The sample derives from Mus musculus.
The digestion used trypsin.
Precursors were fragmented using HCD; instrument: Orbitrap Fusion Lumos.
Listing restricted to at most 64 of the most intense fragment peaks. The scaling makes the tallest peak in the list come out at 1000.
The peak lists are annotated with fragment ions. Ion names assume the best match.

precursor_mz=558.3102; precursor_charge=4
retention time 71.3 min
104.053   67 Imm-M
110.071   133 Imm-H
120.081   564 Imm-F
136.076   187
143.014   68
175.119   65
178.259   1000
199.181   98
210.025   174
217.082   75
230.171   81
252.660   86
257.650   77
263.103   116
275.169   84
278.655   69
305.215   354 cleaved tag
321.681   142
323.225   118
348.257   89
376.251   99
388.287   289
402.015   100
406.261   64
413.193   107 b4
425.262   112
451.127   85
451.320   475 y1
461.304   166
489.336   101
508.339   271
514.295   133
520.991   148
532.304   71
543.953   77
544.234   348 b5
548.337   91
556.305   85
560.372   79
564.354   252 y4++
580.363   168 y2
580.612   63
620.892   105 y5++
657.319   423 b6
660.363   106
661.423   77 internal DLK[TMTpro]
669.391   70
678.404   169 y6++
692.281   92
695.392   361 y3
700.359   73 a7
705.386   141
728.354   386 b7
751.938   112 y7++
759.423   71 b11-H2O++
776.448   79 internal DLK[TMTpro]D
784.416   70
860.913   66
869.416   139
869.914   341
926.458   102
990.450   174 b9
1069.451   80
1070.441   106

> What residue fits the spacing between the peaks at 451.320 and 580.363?
The gap equals 129.043 and corresponds to glutamate (E), which has a residue mass of 129.043.

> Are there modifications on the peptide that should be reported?
Yes, this peptide carries a TMTpro tag on K11 and a TMTpro tag on K14.

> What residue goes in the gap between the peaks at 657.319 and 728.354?
Subtraction gives 71.035, which matches the residue mass of alanine (A) (71.037).

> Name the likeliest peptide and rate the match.
HGAFMLAFDLK[TMTpro]DEK[TMTpro] - high